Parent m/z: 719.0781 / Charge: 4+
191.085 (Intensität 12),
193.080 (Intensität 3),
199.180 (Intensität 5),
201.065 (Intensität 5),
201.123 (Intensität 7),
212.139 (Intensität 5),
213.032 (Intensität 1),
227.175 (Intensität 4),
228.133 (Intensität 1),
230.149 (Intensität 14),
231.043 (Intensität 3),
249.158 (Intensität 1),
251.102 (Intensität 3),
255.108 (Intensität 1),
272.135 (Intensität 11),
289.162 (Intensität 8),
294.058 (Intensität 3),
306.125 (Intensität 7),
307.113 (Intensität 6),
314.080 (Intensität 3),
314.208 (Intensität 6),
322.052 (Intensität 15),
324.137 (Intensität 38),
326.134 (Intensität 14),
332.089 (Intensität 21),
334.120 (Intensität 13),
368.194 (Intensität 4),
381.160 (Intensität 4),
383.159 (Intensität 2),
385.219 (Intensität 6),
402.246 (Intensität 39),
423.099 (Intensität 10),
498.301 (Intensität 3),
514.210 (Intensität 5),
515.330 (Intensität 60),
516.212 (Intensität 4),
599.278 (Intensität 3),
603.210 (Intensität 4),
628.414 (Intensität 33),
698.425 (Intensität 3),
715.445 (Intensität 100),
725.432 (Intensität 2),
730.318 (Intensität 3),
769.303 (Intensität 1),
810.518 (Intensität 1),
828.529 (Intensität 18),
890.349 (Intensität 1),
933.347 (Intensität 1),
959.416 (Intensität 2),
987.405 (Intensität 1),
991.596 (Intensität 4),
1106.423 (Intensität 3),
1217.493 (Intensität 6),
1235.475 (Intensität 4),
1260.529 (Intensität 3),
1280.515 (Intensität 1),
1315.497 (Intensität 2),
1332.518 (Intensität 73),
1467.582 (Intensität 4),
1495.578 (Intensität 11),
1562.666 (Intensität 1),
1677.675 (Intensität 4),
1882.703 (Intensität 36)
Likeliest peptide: C[+57.0215]C[+57.0215]TKPESER[+0.9840]MPC[+57.0215]TEDYLSLILNR
Estimated probability: 25%
Alternatives: anything else, 75%
Observed mass: 2872.283 Da
Peak labels:
ion	m/z
y6+	715.445
y4+	515.330
y3+	402.246
b5++	324.137
b15+	1882.703
y5+	628.414
y7+	828.529
TK internal	230.149
y2-NH3+	272.135
y2+	289.162
LS internal	201.123
y3-NH3+	385.219
LSL internal	314.208
LI-CO internal	199.180
TK-H2O internal	212.139
y8+	991.596
PC[+57.0215]TED internal	603.210
LI internal	227.175
y6-NH3+	698.425
y4-NH3+	498.301
b15-NH3++	933.347
b10+	1280.515
b12++	769.303
LN internal	228.133
y7-H2O+	810.518

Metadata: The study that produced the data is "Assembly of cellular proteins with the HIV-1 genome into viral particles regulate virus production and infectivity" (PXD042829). Species of origin: Homo sapiens. Conditions of this sample: strain: SupT1; material: virion RNA interactome capture eluate (oligo(dT) capture of purified viral particles). Enzymatic digestion was performed using trypsin. The instrument in this experiment was Q Exactive. These are deconvoluted peaks, so an ion of higher charge, the precursor included, can appear at its 1+ m/z.